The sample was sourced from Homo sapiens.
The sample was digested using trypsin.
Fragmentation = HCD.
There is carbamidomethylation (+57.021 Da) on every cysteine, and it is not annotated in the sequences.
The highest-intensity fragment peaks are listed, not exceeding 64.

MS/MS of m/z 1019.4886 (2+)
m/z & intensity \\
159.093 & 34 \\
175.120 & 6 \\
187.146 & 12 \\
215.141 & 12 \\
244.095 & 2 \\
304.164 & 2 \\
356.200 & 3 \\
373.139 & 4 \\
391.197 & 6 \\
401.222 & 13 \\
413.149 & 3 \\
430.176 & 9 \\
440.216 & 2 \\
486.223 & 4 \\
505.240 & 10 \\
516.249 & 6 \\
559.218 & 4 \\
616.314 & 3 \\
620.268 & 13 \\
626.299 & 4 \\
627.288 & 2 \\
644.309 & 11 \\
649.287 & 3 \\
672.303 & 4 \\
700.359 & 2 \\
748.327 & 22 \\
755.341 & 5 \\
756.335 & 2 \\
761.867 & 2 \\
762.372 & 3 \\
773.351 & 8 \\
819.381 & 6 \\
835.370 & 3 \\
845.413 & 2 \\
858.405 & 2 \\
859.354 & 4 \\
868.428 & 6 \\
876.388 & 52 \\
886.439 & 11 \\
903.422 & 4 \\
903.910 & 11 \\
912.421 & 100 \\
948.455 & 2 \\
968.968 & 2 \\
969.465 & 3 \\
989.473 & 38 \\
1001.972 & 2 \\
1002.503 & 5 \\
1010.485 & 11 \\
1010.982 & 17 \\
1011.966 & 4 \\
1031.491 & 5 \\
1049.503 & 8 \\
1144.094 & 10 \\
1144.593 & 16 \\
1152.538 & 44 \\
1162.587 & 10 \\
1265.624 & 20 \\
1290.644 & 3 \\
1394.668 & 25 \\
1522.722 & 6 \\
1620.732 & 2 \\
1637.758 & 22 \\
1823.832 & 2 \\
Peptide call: TLWN[+0.9840]QELYIQQDNSER (prob. 99%)
Modified residues: deamidation on N4 | Elemental formula: C88H132N24O32 | Theoretical neutral mass: 2036.9439 Da | Share of listed intensity explained: 90% | Bonds covered: 15 of 15 | Protein: G-patch domain and KOW motifs-containing protein (GPKOW, Q92917) | Location: 316-331 | Order not shown by the fragments: none
Peak labels: immonium W 159.093 | y1 175.120 | a2 187.146 | b2 215.141 | N[+0.9840]Q internal 244.095 | y2 304.164 | N[+0.9840]QE internal 373.139 | y3 391.197 | b3 401.222 | WN[+0.9840]Q internal 430.176 | N[+0.9840]QEL internal 486.223 | y4 505.240 | b4 516.249 | WN[+0.9840]QE internal 559.218 | a5 616.314 | y5 620.268 | b5-H2O 626.299 | b5-NH3 627.288 | b5 644.309 | y6 748.327 | b6-H2O 755.341 | y12^2 761.867 | y12^2 M+1 762.372 | b6 773.351 | y13^2 819.381 | y7-NH3 859.354 | b7-H2O 868.428 | y7 876.388 | b7 886.439 | y14-H2O^2 903.422 | y14-NH3^2 903.910 | y14^2 912.421 | y15^2 968.968 | y15^2 M+1 969.465 | y8 989.473 | precursor-H2O^2 1010.485 | precursor-NH3^2 1010.982 | b8-H2O 1031.491 | b8 1049.503 | y9 1152.538 | b9 1162.587 | y10 1265.624 | b10 1290.644 | y11 1394.668 | y12 1522.722 | y13-NH3 1620.732 | y13 1637.758 | y14 1823.832